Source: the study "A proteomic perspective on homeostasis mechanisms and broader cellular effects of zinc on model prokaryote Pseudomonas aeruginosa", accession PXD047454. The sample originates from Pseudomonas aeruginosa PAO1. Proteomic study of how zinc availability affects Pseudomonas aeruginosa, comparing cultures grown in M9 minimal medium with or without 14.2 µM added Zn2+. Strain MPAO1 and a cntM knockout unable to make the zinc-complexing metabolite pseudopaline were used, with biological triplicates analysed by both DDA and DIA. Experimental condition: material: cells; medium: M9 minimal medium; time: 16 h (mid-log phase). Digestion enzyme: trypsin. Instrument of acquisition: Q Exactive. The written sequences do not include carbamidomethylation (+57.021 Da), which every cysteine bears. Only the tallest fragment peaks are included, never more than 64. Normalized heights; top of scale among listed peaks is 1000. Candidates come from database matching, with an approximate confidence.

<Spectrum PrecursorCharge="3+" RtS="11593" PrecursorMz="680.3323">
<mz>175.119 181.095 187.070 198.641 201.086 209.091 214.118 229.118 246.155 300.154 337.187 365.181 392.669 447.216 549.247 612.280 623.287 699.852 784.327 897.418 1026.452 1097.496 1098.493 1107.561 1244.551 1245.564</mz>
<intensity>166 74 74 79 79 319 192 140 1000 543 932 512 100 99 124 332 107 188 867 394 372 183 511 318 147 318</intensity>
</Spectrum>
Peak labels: [(175.119, "y1"), (181.095, "y3^2"), (187.070, "internal DA"), (201.086, "internal AE"), (209.091, "b2-H2O"), (229.118, "internal LD"), (246.155, "y2"), (300.154, "internal LDA"), (365.181, "b4-H2O"), (392.669, "y8^2"), (549.247, "y11^2"), (612.280, "y6"), (784.327, "y8"), (897.418, "y9"), (1026.452, "y10"), (1097.496, "y11"), (1244.551, "y12")]
Top candidate: EPGVLDALFAELGDGHGDAR 90%
Formula: C88H135N25O31
Theoretical neutral mass: 2037.9756 Da
Precursor mass error: -0.3 ppm
Matched intensity: 66%
Organism: Pseudomonas aeruginosa
Observed mass: 2037.975 Da
Stretches of unproven order: E1-L8, G13-D14, G15-G17